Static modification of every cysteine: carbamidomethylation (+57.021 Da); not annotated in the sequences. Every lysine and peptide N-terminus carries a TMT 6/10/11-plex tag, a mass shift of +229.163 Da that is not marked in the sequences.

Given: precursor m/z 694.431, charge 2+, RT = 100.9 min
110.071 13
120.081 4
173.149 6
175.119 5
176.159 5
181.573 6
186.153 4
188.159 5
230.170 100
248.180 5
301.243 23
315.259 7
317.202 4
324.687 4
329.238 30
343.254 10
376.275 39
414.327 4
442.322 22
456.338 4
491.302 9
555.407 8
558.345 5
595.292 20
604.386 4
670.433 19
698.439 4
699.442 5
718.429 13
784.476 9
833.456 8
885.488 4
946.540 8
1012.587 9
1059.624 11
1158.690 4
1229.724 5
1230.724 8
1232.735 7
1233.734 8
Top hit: VLLDNLDK (99%)
Modified residues: only the fixed ones; Monoisotopic mass: 1386.8488 Da; Bonds covered: 7 of 7; Protein match: Mitochondrial inner membrane m-AAA protease component paraplegin (Spg7, Q3ULF4)
What each peak is:
110.071 13 none
120.081 4 none
173.149 6 none
175.119 5 none
176.159 5 none
181.573 6 none
186.153 4 none
188.159 5 none
230.170 100 whole tag
248.180 5 none
301.243 23 a1
315.259 7 none
317.202 4 none
324.687 4 none
329.238 30 b1
343.254 10 none
376.275 39 y1
414.327 4 a2
442.322 22 b2
456.338 4 none
491.302 9 y2
555.407 8 b3
558.345 5 none
595.292 20 none
604.386 4 y3
670.433 19 b4
698.439 4 none
699.442 5 none
718.429 13 y4
784.476 9 b5
833.456 8 y5
885.488 4 none
946.540 8 y6
1012.587 9 b7
1059.624 11 y7
1158.690 4 none
1229.724 5 none
1230.724 8 none
1232.735 7 none
1233.734 8 none

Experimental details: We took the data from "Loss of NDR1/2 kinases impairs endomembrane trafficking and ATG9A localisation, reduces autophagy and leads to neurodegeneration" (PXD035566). This sample is of Mus musculus origin. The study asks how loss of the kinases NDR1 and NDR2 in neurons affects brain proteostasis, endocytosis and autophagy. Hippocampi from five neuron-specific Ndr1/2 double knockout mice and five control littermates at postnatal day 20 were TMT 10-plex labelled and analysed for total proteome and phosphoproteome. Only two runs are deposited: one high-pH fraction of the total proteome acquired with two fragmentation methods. Sample details: strain: C57BL/6J background; material: hippocampus; time: postnatal day 20; extract: total proteome (phospho-enrichment flow-through), high-pH reversed-phase fraction; tmt mix: 5 control and 5 Ndr1/2 double knockout hippocampi; fraction: high-pH fraction 4. Digestion protease: trypsin. Spectra were recorded on Orbitrap Eclipse using HCD fragmentation.